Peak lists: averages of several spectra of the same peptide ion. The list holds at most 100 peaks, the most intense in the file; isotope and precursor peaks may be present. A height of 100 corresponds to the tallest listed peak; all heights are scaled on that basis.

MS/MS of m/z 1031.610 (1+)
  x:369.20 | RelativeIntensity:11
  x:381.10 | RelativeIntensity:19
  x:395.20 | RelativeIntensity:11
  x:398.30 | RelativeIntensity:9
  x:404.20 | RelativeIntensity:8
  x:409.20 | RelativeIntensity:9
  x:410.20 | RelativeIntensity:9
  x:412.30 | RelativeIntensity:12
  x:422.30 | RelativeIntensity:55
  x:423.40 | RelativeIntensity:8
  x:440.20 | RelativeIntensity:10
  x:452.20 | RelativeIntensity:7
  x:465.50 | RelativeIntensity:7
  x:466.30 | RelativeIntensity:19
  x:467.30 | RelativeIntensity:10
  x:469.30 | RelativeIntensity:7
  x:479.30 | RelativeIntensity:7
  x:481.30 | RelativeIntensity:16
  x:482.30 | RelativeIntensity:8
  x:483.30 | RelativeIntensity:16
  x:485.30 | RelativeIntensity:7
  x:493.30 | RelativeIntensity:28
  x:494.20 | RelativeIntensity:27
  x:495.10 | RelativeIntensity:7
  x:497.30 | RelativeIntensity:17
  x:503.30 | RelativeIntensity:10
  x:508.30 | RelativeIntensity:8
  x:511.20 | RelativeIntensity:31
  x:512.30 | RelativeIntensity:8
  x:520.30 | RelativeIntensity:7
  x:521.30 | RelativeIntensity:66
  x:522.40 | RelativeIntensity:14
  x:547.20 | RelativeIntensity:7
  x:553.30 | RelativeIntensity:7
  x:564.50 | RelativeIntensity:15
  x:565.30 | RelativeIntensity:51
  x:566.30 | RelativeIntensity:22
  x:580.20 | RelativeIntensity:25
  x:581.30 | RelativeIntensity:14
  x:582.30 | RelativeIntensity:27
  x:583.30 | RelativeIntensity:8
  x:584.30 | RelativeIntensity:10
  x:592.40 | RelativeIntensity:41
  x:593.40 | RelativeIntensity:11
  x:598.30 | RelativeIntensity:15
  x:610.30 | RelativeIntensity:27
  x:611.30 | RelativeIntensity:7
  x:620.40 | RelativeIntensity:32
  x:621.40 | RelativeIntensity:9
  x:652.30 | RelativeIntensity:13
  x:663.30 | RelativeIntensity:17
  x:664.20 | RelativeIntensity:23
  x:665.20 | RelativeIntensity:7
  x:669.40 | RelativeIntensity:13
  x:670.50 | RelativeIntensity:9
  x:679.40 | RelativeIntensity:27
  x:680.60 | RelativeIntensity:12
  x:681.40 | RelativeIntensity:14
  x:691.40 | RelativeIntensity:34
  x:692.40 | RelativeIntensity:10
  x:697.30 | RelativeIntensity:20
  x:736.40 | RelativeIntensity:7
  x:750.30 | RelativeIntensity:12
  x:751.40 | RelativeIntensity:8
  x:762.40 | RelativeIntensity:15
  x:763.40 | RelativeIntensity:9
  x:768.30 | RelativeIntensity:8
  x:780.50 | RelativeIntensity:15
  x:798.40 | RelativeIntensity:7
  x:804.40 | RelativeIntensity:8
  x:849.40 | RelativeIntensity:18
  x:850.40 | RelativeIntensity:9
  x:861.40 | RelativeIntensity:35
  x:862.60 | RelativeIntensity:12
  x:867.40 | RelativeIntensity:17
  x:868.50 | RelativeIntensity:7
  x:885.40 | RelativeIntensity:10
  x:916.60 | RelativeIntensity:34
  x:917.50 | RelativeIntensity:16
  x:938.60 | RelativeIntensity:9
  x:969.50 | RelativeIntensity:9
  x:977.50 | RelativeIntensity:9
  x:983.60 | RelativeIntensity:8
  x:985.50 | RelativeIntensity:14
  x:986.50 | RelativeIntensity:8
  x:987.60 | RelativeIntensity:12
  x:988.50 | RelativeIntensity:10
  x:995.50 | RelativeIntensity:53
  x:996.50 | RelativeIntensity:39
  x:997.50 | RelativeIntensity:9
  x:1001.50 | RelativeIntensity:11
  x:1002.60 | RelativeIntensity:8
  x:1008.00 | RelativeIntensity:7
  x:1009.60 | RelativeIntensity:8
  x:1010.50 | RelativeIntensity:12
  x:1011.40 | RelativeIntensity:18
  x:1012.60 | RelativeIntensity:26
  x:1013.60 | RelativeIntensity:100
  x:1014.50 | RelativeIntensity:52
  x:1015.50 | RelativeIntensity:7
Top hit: GLGIAVVSTSK (99%)
Mods: none
Molecular formula: C45H82N12O15
Theoretical neutral mass: 1030.6023 Da
Matched intensity: 40%
Backbone bonds with an ion: 8 of 10
Species: Escherichia coli
Residues whose order the peaks leave open: G1-L2, T9-S10
Peak annotations:
m/z 1013.60: prec-H2O
m/z 521.30: y5
m/z 422.30: y4
m/z 592.40: b7-H2O
m/z 861.40: y9
m/z 691.40: y7
m/z 620.40: y6
m/z 511.20: b6
m/z 493.30: b6-H2O
m/z 679.40: b8-H2O
m/z 610.30: b7
m/z 697.30: b8
m/z 867.40: b10-H2O
m/z 483.30: a6
m/z 780.50: b9-H2O
m/z 522.40: y5 13C
m/z 669.40: a8
m/z 862.60: y9 13C
m/z 680.60: b8-H2O 13C
m/z 412.30: b5
m/z 593.40: b7-H2O 13C
m/z 885.40: b10
m/z 692.40: y7 13C
m/z 621.40: y6 13C
m/z 804.40: y8
m/z 512.30: b6 13C
m/z 423.40: y4 13C
m/z 611.30: b7 13C
m/z 868.50: b10-H2O 13C

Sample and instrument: The sample was obtained from Escherichia coli. Fragmented by CID. Low-resolution MS/MS; allow 0.5 m/z on fragment masses.